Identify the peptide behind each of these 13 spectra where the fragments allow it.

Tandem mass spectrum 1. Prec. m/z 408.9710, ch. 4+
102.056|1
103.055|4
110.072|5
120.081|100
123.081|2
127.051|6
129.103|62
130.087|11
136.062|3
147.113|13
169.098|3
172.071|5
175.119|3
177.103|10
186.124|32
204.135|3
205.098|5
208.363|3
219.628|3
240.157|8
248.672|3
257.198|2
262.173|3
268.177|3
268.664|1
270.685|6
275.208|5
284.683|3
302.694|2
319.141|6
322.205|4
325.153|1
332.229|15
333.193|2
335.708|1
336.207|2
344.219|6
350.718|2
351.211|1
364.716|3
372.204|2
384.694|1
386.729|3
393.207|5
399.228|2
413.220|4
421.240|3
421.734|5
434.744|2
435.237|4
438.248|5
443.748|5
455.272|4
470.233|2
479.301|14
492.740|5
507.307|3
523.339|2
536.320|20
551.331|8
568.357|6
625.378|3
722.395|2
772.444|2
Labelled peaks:
| m/z | ion |
|---|---|
| 147.113 | y(1) |
| 275.208 | y(2) |
| 332.229 | y(3) |
| 479.301 | y(4) |
| 240.157 | y(4)^2 |
| 536.320 | y(5) |
| 268.664 | y(5)^2 |
| 492.740 | b(8)^2 |
| 129.103 | y(1)-H2O |
| 130.087 | y(1)-NH3 |
| 257.198 | y(2)-H2O |
| 268.177 | b(2)-NH3 |
| 455.272 | b(4)-H3PO4 |
| 568.357 | b(5)-H3PO4 |
| 284.683 | b(5)-H3PO4^2 |
| 325.153 | b(5)-NH3^2 |
| 772.444 | b(7)-H3PO4 |
| 386.729 | b(7)-H3PO4^2 |
| 443.748 | b(8)-H3PO4^2 |
| 172.071 | int(GN) |
| 177.103 | int(FG-CO) |
| 186.124 | int(GK) |
| 205.098 | int(FG) |
| 319.141 | int(FGN) |
| 333.193 | int(FGK) |
| 120.081 | immonium F |
Proposed sequence: KRTS(+79.97)IFGNLGFGKK
How sure: 70%
Runners-up: KRT(+79.97)SIFGNLGFGKK [30%]

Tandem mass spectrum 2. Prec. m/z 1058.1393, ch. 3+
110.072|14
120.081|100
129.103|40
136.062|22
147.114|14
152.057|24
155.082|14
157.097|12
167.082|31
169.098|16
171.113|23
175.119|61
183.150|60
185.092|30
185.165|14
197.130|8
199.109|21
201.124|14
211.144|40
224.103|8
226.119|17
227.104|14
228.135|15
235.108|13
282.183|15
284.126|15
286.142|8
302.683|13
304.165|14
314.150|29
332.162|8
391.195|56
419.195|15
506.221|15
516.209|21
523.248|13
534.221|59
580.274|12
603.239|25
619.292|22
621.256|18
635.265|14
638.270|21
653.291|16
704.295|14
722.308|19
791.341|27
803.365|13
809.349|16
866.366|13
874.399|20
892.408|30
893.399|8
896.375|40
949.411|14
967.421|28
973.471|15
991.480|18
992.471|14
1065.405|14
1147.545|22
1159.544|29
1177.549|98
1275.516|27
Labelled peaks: no assignments
Proposed sequence: unidentified

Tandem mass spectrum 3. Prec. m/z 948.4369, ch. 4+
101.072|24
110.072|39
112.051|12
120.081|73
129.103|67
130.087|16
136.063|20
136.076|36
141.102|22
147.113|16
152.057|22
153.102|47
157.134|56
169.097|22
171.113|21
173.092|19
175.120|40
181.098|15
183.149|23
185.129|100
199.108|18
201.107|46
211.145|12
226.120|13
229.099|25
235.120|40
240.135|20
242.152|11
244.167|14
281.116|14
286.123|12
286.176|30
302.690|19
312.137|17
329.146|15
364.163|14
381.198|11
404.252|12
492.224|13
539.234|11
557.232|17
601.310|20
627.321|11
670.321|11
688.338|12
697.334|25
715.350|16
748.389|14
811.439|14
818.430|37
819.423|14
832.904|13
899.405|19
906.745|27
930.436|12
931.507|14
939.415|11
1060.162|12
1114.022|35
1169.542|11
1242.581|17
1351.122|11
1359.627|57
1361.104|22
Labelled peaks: no assignments
Proposed sequence: not identified

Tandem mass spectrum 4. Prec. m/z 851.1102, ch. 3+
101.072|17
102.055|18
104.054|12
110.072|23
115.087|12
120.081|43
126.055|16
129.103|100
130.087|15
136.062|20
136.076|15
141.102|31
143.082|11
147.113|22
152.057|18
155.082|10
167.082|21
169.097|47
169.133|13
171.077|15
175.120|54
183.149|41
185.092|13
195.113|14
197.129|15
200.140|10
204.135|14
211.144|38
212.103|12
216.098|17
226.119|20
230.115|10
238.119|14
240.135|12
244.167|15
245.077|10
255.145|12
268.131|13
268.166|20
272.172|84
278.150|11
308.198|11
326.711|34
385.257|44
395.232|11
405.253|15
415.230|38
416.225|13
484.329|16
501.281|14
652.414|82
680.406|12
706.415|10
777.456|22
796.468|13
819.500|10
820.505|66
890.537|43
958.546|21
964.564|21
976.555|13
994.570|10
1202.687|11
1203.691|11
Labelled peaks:
| m/z | ion |
|---|---|
| 175.120 | y(1) |
| 272.172 | y(2) |
| 385.257 | y(3) |
| 484.329 | y(4) |
| 652.414 | y(6) |
| 326.711 | y(6)^2 |
| 820.505 | y(8) |
| 211.144 | b(2) |
| 308.198 | b(3) |
| 405.253 | b(4) |
| 706.415 | b(7) |
| 819.500 | b(8) |
| 890.537 | b(9) |
| 255.145 | y(2)-NH3 |
| 976.555 | y(10)-H3PO4 |
| 183.149 | a(2) |
| 240.135 | int(APA) |
| 268.166 | int(PAV) |
| 395.232 | int(PPLS) |
Proposed sequence: IPPPLSTIAPSTSNTSS(+79.97)PAPAVIPR
How sure: 45%
Runners-up: IPPPLSTIAPSTSNTS(+79.97)SPAPAVIPR [15%]; IPPPLSTIAPSTSNT(+79.97)SSPAPAVIPR [15%]; IPPPLSTIAPSTS(+79.97)NTSSPAPAVIPR [10%]

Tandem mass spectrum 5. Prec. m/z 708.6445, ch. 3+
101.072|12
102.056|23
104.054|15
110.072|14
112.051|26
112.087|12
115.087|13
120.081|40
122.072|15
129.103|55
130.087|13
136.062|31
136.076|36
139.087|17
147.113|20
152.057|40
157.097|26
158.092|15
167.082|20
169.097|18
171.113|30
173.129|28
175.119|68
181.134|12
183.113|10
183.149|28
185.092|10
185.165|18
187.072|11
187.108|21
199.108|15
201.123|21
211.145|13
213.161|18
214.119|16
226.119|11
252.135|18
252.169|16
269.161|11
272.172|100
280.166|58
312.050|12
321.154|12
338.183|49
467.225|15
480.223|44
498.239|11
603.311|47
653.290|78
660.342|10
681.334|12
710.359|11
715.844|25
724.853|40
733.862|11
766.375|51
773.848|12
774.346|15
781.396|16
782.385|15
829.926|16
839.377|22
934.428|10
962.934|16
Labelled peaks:
| m/z | ion |
|---|---|
| 175.119 | y(1) |
| 480.223 | y(4) |
| 839.377 | y(7) |
| 498.239 | y(8)^2 |
| 603.311 | y(10)^2 |
| 773.848 | y(13)^2 |
| 201.123 | b(2) |
| 158.092 | y(1)-NH3 |
| 681.334 | y(12)-H3PO4^2 |
| 724.853 | y(13)-H3PO4^2 |
| 781.396 | y(14)-H3PO4^2 |
| 829.926 | y(15)-H3PO4^2 |
| 183.113 | b(2)-H2O |
| 173.129 | a(2) |
| 104.054 | immonium M |
| 112.087 | immonium R-NH3 |
| 120.081 | immonium F |
| 774.346 | y(13)^2 13C |
Proposed sequence: ISS(+79.97)PLSSS(+79.97)PIRPFDSMSR
How sure: 65%
Runners-up: ISS(+79.97)PLSS(+79.97)SPIRPFDSMSR [25%]

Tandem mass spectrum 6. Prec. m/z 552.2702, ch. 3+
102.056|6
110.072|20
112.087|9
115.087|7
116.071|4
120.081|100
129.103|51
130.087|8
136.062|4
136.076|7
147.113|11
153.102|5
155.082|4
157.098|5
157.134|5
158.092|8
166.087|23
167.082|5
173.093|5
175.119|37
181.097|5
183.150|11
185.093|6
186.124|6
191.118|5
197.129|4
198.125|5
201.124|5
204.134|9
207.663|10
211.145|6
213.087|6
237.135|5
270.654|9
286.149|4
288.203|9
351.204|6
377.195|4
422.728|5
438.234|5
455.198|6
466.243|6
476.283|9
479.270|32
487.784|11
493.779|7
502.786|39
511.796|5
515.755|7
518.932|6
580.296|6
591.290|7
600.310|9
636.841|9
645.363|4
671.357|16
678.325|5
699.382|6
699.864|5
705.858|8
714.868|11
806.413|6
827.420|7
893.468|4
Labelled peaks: no assignments
Proposed sequence: no confident match

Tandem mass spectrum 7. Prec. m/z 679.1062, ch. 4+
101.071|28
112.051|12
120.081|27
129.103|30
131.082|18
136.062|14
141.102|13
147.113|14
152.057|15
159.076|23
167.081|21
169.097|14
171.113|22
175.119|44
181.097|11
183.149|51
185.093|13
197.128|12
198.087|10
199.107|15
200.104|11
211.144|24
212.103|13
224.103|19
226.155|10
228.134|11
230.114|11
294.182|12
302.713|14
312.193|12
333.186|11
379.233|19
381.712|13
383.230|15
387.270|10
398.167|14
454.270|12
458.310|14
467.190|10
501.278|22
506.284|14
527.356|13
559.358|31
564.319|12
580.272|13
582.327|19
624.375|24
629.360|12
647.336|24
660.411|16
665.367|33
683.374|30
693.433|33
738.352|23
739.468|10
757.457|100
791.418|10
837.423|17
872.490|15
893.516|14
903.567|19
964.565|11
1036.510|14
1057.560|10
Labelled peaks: no assignments
Proposed sequence: no peptide assigned

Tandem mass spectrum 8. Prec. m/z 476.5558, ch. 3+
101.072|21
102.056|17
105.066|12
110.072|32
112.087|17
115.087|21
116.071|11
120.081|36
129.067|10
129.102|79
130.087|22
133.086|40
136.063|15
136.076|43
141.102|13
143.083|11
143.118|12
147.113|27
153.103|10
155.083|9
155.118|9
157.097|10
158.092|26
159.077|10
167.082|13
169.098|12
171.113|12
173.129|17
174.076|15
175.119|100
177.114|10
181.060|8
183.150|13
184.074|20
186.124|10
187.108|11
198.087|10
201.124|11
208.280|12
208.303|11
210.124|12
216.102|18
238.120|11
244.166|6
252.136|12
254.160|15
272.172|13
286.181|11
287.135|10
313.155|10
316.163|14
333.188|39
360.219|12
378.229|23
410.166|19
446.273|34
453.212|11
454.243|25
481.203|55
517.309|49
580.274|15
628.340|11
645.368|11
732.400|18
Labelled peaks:
| m/z | ion |
|---|---|
| 175.119 | y(1) |
| 333.188 | y(3) |
| 446.273 | y(4) |
| 517.309 | y(5) |
| 645.368 | y(6) |
| 732.400 | y(7) |
| 158.092 | y(1)-NH3 |
| 316.163 | y(3)-NH3 |
| 628.340 | y(6)-NH3 |
| 287.135 | int(SQA) |
| 101.072 | immonium Q |
| 112.087 | immonium R-NH3 |
Proposed sequence: SS(+79.97)VGDAVSQAIGTR
How sure: 50%
Runners-up: S(+79.97)SVGDAVSQAIGTR [45%]

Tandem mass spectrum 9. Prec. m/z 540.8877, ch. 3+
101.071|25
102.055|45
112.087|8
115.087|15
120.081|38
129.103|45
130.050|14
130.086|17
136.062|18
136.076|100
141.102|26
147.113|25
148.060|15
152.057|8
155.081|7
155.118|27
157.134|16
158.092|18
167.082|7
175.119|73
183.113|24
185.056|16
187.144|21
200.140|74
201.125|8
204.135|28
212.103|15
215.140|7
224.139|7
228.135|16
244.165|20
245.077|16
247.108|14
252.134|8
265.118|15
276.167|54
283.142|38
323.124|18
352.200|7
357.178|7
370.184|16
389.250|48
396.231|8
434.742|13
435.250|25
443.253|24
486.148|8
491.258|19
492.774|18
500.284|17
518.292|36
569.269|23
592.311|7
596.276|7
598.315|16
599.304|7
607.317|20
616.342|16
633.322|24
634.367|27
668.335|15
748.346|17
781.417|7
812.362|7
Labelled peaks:
| m/z | ion |
|---|---|
| 175.119 | y(1) |
| 276.167 | y(2) |
| 389.250 | y(3) |
| 518.292 | y(4) |
| 633.322 | y(5) |
| 748.346 | y(6) |
| 228.135 | b(2) |
| 357.178 | b(3) |
| 158.092 | y(1)-NH3 |
| 500.284 | y(4)-H2O |
| 200.140 | a(2) |
| 102.055 | immonium E |
| 112.087 | immonium R-NH3 |
| 136.076 | immonium Y |
Proposed sequence: NIEYAS(+79.97)DDDELTR
How sure: 98%
Runners-up: none

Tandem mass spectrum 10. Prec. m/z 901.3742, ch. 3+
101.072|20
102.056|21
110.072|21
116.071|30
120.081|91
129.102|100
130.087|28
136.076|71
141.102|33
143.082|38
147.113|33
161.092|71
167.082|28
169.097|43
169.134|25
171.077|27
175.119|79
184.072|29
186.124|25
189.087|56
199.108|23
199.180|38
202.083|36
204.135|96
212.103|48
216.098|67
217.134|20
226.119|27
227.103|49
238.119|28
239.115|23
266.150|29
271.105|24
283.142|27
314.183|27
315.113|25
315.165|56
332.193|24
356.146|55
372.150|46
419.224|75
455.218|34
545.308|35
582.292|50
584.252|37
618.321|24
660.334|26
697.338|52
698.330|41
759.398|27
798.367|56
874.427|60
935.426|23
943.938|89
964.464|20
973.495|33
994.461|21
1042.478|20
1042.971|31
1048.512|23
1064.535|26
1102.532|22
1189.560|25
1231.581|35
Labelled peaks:
| m/z | ion |
|---|---|
| 147.113 | y(1) |
| 204.135 | y(2) |
| 332.193 | y(3) |
| 419.224 | y(4) |
| 582.292 | y(5) |
| 798.367 | y(7) |
| 1189.560 | y(10) |
| 943.938 | y(16)^2 |
| 189.087 | b(2) |
| 129.102 | y(1)-H2O |
| 130.087 | y(1)-NH3 |
| 186.124 | y(2)-H2O |
| 314.183 | y(3)-H2O |
| 315.165 | y(3)-NH3 |
| 935.426 | y(16)-NH3^2 |
| 1042.478 | y(18)-H3PO4^2 |
| 171.077 | b(2)-H2O |
| 372.150 | b(4)-H2O |
| 161.092 | a(2) |
| 698.330 | int(PNSERN) |
| 101.072 | immonium Q |
| 102.056 | immonium E |
| 120.081 | immonium F |
| 136.076 | immonium Y |
| 1042.971 | y(18)-H3PO4^2 13C |
Proposed sequence: TSNSMNT(+79.97)PNSERNPFFSEYSQGK
How sure: 40%
Runners-up: TSNS(+79.97)MNTPNSERNPFFSEYSQGK [40%]; TS(+79.97)NSMNTPNSERNPFFSEYSQGK [10%]; none of these [10%]

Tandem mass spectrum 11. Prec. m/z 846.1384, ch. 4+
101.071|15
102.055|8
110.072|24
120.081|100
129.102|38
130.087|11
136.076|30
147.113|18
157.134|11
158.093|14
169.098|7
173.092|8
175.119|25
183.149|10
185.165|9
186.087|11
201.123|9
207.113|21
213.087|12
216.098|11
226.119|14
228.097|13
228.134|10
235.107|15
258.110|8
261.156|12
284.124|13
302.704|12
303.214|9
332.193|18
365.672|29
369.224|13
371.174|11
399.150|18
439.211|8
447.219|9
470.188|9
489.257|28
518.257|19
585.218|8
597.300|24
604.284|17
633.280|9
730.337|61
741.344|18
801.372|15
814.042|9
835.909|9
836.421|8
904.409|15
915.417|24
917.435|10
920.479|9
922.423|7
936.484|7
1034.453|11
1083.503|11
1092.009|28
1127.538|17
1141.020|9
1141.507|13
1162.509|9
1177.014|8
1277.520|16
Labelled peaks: no assignments
Proposed sequence: not identified

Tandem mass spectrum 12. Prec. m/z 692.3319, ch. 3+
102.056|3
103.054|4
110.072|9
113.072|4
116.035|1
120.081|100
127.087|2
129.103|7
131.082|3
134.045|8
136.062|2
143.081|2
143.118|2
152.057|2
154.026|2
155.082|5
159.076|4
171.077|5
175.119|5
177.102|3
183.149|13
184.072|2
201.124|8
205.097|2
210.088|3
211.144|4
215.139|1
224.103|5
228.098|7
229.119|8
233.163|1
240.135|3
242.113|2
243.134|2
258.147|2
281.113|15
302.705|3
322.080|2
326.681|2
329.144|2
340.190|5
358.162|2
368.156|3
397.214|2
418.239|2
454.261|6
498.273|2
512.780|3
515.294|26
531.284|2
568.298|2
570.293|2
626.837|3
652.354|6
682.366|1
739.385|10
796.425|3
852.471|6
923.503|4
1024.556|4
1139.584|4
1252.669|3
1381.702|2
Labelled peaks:
| m/z | ion |
|---|---|
| 175.119 | y(1) |
| 418.239 | y(4) |
| 515.294 | y(5) |
| 258.147 | y(5)^2 |
| 652.354 | y(6) |
| 326.681 | y(6)^2 |
| 739.385 | y(7) |
| 852.471 | y(8) |
| 923.503 | y(9) |
| 1024.556 | y(10) |
| 512.780 | y(10)^2 |
| 1139.584 | y(11) |
| 570.293 | y(11)^2 |
| 1252.669 | y(12) |
| 626.837 | y(12)^2 |
| 1381.702 | y(13) |
| 796.425 | y(15)^2 |
| 159.076 | b(2) |
| 498.273 | y(5)-NH3 |
| 242.113 | b(3)-H3PO4 |
| 322.080 | b(3)-H2O |
| 329.144 | b(4)-H3PO4 |
| 131.082 | a(2) |
| 340.190 | int(PIE) |
| 358.162 | int(ELD) |
| 397.214 | int(GPIE) |
| 568.298 | int(PIELD) |
| 102.056 | immonium E |
| 110.072 | immonium H |
Proposed sequence: AST(+79.97)SGPIELDTALSHPGSVR
How sure: 70%
Runners-up: AS(+79.97)TSGPIELDTALSHPGSVR [15%]; ASTS(+79.97)GPIELDTALSHPGSVR [10%]

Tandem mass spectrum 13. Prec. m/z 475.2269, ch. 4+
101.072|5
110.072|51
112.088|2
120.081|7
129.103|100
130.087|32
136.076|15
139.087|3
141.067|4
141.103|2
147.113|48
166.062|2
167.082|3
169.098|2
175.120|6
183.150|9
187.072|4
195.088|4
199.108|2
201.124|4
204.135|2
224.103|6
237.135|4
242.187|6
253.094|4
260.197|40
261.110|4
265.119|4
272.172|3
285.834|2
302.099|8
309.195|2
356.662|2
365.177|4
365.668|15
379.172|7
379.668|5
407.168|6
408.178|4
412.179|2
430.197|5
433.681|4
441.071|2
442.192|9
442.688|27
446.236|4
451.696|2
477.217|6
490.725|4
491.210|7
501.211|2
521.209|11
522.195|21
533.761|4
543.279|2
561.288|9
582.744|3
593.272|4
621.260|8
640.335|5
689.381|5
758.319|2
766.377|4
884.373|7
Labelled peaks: no assignments
Proposed sequence: no peptide assigned

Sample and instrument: The sample was prepared from Neurospora crassa. Data acquired on Q Exactive.